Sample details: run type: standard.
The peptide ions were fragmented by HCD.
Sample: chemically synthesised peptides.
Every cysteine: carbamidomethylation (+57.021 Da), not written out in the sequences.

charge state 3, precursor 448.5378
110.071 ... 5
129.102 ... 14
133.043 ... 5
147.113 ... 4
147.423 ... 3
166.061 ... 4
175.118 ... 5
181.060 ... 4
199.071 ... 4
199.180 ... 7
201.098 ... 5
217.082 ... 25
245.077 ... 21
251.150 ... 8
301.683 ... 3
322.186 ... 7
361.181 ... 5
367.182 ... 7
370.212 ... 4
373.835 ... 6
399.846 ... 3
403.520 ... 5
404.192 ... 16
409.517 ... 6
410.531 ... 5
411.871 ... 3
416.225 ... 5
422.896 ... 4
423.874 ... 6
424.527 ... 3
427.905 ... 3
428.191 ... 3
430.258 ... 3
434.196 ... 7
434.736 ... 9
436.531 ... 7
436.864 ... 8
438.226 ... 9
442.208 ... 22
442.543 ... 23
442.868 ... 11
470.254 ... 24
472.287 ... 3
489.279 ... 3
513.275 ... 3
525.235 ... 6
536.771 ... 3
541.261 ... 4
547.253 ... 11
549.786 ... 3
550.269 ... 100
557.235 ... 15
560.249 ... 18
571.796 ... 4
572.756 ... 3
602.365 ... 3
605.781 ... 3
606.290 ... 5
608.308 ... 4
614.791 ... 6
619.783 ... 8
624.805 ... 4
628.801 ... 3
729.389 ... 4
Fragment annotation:
- 175.118: y1 +R
- 361.181: y3 +GE
- 489.279: y4 +K
- 602.365: y5 +L
- 301.683: y5^2+
- 370.212: y6^2+ +H
- 434.736: y7^2+ +E
- 470.254: y8^2+ +A
- 550.269: y9^2+ +C
- 367.182: y9^3+
- 614.791: y10^2+ +E
- 245.077: b2 +DE
- 541.261: y9-18^2+
- 605.781: y10-18^2+
- 217.082: a2
- 442.543: prec-18^3+
- 442.868: prec-17^3+
- 251.150: internal-HL
- 110.071: imm H
- 133.043: imm C(cam)
Call: DECAEHLKGER
Probability correct: 99%
Close rivals: nothing close
Elemental formula: C53H86N18O21S | Calculated monoisotopic mass: 1342.5936 Da | Matched intensity: 50% | Precursor neutral mass: 1342.592 Da | Stretches of unproven order: G9-E10